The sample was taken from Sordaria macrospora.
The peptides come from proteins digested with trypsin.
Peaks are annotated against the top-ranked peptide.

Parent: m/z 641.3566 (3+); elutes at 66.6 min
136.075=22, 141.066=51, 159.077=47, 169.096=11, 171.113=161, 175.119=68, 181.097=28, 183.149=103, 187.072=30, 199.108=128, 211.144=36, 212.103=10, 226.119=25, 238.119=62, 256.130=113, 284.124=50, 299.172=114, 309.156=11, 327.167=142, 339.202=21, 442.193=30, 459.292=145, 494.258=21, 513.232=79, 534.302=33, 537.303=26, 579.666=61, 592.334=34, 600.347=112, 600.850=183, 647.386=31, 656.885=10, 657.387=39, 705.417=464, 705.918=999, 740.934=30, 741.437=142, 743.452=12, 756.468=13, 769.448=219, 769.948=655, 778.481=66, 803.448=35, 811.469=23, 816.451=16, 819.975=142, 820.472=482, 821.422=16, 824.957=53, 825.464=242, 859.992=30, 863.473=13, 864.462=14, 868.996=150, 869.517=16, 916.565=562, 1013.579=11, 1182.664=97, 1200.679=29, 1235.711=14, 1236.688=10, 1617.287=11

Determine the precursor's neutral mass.
By the relation M = (m/z − 1.00728) × 3, M is 1921.048 Da.

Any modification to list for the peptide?
None to report.

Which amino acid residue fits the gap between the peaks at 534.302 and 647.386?
That is a gap of 113.084, so it matches leucine or isoleucine (L/I) (residue mass 113.084).

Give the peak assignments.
{"916.565": "y7", "705.417": "y12²⁺", "769.448": "y14²⁺", "327.167": "int PTGA", "819.975": "y15²⁺", "256.130": "a3", "600.347": "y10²⁺", "1182.664": "y10-NH3", "513.232": "b6", "175.119": "y1", "284.124": "b3", "159.077": "a2", "534.302": "y4", "647.386": "y5", "442.193": "b5", "859.992": "y16-NH3²⁺", "740.934": "y13²⁺", "187.072": "b2", "537.303": "int PTGAPI", "226.119": "int GAP", "811.469": "y15-NH3²⁺", "136.075": "Imm-Y", "339.202": "int GAPI", "494.258": "int PIPAD", "1013.579": "y8-H2O", "656.885": "y11²⁺"}

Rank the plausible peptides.
ADPTGAPIPADLRLPVYR
Match probability: 99%

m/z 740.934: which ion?
m/z 740.934 corresponds to y13²⁺, i.e. the last 13 residues (APIPADLRLPVYR), charge 2+.